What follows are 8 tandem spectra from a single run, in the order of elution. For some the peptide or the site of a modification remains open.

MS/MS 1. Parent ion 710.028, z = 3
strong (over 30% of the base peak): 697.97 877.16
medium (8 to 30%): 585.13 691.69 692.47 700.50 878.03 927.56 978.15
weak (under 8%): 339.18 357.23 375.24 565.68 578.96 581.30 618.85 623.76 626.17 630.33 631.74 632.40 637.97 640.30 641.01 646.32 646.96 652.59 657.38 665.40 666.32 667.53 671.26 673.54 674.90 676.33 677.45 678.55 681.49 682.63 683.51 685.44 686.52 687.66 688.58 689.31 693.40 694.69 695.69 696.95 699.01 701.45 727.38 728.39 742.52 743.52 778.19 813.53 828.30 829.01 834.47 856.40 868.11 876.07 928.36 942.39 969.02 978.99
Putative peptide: TATTPTATPTATPTSSPDRPR via the M+1 peak
P(correct): 99%
Formula: C88H147N27O34
Peak annotations: 357.23 (b4-H2O), 585.13 (y17+++), 640.30 (y5), 691.69 (y13++ or b15-H2O++), 742.52 (y14++), 877.16 (y17++), 927.56 (y18++), 978.15 (y19++)

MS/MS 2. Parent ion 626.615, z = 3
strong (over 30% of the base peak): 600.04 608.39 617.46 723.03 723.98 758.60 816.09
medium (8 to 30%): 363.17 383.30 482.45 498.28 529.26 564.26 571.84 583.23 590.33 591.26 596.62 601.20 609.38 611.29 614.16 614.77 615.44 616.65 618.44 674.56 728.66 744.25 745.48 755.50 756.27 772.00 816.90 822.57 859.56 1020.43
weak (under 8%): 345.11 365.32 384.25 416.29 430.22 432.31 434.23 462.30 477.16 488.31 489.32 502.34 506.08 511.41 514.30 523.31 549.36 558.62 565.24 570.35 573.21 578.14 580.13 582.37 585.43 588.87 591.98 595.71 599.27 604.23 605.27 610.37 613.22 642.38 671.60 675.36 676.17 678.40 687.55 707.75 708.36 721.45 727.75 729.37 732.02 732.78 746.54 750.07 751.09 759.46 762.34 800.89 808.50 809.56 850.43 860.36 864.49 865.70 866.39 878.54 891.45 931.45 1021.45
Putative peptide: C(+57.02)SDAPGC(+57.02)GK(+14.02)WEQPMIK
P(correct): 65%
Could also be: C(+57.02)SDAPGC(+57.02)GKWE(+14.02)QPMIK (5%)
Peak annotations under the best match: 363.17 (b3), 434.23 (b4), 482.45 (y12+++), 488.31 (y4), 674.56 (y11++), 723.03 (y12++), 744.25 (b13++), 745.48 (y6), 746.54 (y6 isotope), 758.60 (y13++), 816.09 (y14++), 859.56 (y15++), 931.45 (y7)

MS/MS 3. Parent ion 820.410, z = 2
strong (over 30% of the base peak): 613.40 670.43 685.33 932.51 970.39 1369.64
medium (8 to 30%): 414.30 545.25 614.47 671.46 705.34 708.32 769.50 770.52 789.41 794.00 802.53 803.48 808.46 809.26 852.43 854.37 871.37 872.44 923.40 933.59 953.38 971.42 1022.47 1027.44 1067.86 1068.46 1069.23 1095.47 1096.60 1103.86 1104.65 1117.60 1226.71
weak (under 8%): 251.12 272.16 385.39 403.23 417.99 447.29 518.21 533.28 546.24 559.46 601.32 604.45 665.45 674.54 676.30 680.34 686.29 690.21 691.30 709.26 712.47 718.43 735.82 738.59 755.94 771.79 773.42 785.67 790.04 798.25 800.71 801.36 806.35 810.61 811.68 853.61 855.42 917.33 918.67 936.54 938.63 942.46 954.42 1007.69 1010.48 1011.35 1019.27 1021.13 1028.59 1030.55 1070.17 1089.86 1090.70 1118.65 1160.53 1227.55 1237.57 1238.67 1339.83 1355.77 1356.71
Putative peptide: (+57.02)-LNEMYYVGPIQQK
P(correct): 90%
Formula: C74H114N18O22S
Peak annotations: 403.23 (y3), 414.30 (b3), 545.25 (b4), 546.24 (b4 isotope), 613.40 (y5), 614.47 (y5 isotope), 670.43 (y6), 671.46 (y6 isotope), 680.34 (a5), 690.21 (b5-H2O), 691.30 (b5-NH3), 708.32 (b5), 709.26 (b5 isotope), 769.50 (y7), 770.52 (y7 isotope), 854.37 (b6-NH3), 855.42 (b6-NH3 isotope), 871.37 (b6), 872.44 (b6 isotope), 932.51 (y8), 933.59 (y8 isotope), 942.46 (a7), 953.38 (b7-NH3), 954.42 (b7-NH3 isotope), 970.39 (b7), 971.42 (b7 isotope), 1010.48 (b8-NH3), 1011.35 (b8-NH3 isotope), 1027.44 (b8), 1028.59 (b8 isotope), 1095.47 (y9), 1096.60 (y9 isotope), 1226.71 (y10), 1227.55 (y10 isotope), 1237.57 (b10), 1238.67 (b10 isotope), 1355.77 (y11), 1356.71 (y11 isotope)

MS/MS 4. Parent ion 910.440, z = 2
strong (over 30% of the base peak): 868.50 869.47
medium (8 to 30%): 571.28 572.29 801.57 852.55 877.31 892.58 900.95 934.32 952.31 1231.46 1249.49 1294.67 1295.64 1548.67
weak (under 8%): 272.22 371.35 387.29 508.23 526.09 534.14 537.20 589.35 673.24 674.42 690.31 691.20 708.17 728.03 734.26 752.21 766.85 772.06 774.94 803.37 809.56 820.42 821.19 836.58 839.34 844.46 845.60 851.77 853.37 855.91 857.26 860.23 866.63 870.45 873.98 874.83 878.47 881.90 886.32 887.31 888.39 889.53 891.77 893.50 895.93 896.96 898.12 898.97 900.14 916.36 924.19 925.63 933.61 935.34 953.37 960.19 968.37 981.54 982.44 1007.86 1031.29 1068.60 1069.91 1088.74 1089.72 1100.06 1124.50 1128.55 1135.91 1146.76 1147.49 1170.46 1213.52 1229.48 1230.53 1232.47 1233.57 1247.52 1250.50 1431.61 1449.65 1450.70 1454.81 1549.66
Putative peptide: SMM(+15.99)C(+57.02)PESIPTVSIVPR
P(correct): 90%
Could also be: SM(+15.99)MC(+57.02)PESIPTVSIVPR (10%)
Formula: C76H130N20O25S3
Peak annotations under the best match: 272.22 (y2), 371.35 (y3), 526.09 (b4), 571.28 (y5), 572.29 (y5 isotope), 734.26 (b6-H2O), 752.21 (b6), 801.57 (y14++), 821.19 (b7-H2O), 839.34 (b7), 868.50 (y8), 869.47 (y8 isotope), 934.32 (b8-H2O), 935.34 (b8-H2O isotope), 952.31 (b8), 953.37 (b8 isotope), 981.54 (y9), 982.44 (y9 isotope), 1031.29 (b9-H2O), 1068.60 (y10), 1231.46 (b11-H2O), 1232.47 (b11-H2O isotope), 1249.49 (b11), 1250.50 (b11 isotope), 1294.67 (y12), 1295.64 (y12 isotope), 1431.61 (b13-H2O), 1449.65 (b13), 1450.70 (b13 isotope), 1454.81 (y13), 1548.67 (b14), 1549.66 (b14 isotope)

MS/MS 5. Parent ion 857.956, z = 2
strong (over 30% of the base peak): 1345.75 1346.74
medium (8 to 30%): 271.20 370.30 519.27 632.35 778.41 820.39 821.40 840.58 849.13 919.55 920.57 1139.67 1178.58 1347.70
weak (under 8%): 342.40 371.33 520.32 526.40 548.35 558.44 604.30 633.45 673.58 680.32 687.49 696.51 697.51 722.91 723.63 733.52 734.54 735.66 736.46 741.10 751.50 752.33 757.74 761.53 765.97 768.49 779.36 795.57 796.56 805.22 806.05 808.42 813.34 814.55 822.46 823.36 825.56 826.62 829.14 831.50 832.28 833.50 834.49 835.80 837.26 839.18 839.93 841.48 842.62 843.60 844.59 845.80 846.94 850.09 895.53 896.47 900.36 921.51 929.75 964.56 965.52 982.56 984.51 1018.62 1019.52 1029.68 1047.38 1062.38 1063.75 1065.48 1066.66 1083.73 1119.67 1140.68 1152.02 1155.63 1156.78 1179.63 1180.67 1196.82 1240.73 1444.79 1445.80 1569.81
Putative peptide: (+57.02)-VNVPETVVSTLPSGMK
P(correct): 65%
Peak annotations: 271.20 (b2), 370.30 (b3), 371.33 (b3 isotope), 519.27 (y5), 520.32 (y5 isotope), 632.35 (y6), 633.45 (y6 isotope), 680.32 (b6-NH3), 722.91 (y14++), 733.52 (y7), 734.54 (y7 isotope), 768.49 (a7), 778.41 (b7-H2O), 796.56 (b7), 820.39 (y8), 821.40 (y8 isotope), 849.13 (precursor-H2O++), 895.53 (b8), 919.55 (y9), 920.57 (y9 isotope), 964.56 (b9-H2O), 965.52 (b9-NH3), 982.56 (b9), 1018.62 (y10), 1019.52 (y10 isotope), 1119.67 (y11), 1178.58 (b11-H2O), 1345.75 (y13), 1346.74 (y13 isotope), 1444.79 (y14), 1445.80 (y14 isotope)

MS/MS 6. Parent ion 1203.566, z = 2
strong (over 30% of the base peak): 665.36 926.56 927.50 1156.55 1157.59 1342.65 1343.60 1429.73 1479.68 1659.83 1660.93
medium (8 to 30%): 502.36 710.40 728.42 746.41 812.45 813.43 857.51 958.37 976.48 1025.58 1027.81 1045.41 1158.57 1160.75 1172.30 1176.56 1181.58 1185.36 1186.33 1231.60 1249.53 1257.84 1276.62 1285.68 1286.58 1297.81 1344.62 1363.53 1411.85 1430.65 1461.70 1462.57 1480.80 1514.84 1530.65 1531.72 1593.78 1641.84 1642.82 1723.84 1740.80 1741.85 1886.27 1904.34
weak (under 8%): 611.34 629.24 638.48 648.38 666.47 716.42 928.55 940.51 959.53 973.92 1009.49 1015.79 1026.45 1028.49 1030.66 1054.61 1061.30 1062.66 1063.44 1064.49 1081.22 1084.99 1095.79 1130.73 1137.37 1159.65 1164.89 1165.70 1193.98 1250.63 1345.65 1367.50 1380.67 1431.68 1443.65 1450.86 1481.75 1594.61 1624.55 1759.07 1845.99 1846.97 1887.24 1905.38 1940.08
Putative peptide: TTIDESVETSGEMVNFYNQLK via the M+1 peak
P(correct): 99%
Formula: C103H161N25O39S
Peak annotations: 502.36 (y4), 629.24 (b6-H2O), 648.38 (y5-NH3), 665.36 (y5), 666.47 (y5 isotope), 728.42 (b7-H2O), 746.41 (b7), 812.45 (y6), 857.51 (b8-H2O), 926.56 (y7), 927.50 (y7 isotope), 958.37 (b9-H2O), 959.53 (b9-H2O isotope), 976.48 (b9), 1025.58 (y8), 1026.45 (y8 isotope), 1045.41 (b10-H2O or y18++), 1156.55 (y9), 1231.60 (b12-H2O), 1249.53 (b12), 1250.63 (b12 isotope), 1285.68 (y10), 1286.58 (y10 isotope), 1342.65 (y11), 1343.60 (y11 isotope), 1380.67 (b13), 1429.73 (y12), 1430.65 (y12 isotope), 1461.70 (b14-H2O), 1462.57 (b14-H2O isotope), 1479.68 (b14), 1480.80 (b14 isotope), 1530.65 (y13), 1531.72 (y13 isotope), 1593.78 (b15), 1594.61 (b15 isotope), 1641.84 (y14-H2O), 1642.82 (y14-H2O isotope), 1659.83 (y14), 1660.93 (y14 isotope), 1723.84 (b16-NH3), 1740.80 (b16), 1845.99 (y16), 1846.97 (y16 isotope)

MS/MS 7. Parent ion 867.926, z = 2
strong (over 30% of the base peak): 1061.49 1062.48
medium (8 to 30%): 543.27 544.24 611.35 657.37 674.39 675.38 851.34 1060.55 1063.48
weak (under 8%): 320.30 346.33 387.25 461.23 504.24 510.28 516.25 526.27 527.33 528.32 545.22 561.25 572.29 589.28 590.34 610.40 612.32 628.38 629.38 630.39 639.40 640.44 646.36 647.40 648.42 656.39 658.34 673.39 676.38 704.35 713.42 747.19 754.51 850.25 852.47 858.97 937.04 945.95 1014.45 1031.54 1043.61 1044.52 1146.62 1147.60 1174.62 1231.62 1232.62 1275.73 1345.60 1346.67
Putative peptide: ELFNGIPIFDQN(+0.98)GNR
P(correct): 90%
Could also be: ELFNGIPIFDQNGN(+0.98)R (5%)
Formula: C77H115N21O25
Peak annotations under the best match: 461.23 (y4), 543.27 (b5-H2O), 544.24 (b5-NH3), 545.22 (b5-NH3 isotope), 589.28 (y5), 590.34 (y5 isotope), 646.36 (a6), 656.39 (b6-H2O), 657.37 (b6-NH3), 658.34 (b6-NH3 isotope), 674.39 (b6), 704.35 (y6), 851.34 (y7), 852.47 (y7 isotope), 858.97 (precursor-H2O++), 1031.54 (b9), 1043.61 (y9-H2O), 1061.49 (y9), 1062.48 (y9 isotope), 1146.62 (b10), 1231.62 (y11), 1232.62 (y11 isotope)

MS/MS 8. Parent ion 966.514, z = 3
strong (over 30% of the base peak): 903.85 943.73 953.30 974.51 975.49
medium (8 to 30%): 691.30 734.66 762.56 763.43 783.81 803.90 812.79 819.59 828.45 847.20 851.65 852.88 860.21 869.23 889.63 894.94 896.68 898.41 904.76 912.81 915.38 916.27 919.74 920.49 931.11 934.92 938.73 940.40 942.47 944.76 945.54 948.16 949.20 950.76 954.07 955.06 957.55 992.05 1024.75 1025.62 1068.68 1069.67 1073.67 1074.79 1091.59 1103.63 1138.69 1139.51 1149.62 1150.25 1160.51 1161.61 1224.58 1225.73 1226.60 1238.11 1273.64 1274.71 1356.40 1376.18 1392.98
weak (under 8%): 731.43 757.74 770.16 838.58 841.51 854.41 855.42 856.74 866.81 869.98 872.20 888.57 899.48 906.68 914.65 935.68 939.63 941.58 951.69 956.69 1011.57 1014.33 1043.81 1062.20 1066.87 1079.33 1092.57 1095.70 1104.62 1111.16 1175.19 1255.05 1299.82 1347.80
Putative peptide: VAERLETGLVGVNEGVISVPDAPFGGWK via the M+1 peak
P(correct): 85%
Could also be: VAERLETGLVGVN(+0.98)EGVISVPDAPFGGWK (5%)
Formula: C131H206N34O40
Peak annotations under the best match: 691.30 (y6), 734.66 (b14++), 812.79 (b16++), 869.23 (b17++), 912.81 (b18++), 953.30 (b19-H2O++), 974.51 (y9), 975.49 (y9 isotope), 1068.68 (b10), 1069.67 (b10 isotope), 1073.67 (y10), 1103.63 (b22++), 1160.51 (y11), 1161.61 (y11 isotope), 1224.58 (b12), 1273.64 (y12), 1274.71 (y12 isotope)

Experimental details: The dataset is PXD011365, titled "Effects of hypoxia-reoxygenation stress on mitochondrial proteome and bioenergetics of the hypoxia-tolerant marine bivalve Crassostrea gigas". In terms of species, the sample is from Magallana gigas. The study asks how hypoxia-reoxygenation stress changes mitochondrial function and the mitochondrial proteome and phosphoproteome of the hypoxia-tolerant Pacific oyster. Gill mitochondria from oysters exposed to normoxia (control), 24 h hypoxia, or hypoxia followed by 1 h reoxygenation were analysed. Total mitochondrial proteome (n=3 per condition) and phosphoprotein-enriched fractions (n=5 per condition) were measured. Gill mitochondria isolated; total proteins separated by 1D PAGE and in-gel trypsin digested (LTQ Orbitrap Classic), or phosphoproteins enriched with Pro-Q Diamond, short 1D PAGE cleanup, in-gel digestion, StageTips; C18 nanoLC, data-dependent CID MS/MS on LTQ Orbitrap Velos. Recorded for this sample: material: gill mitochondria; extract: phosphoprotein-enriched mitochondrial proteins. Proteins were subjected to digestion with trypsin. Fragment ions were generated by CID. MS2 resolution: low (0.5 m/z tolerance).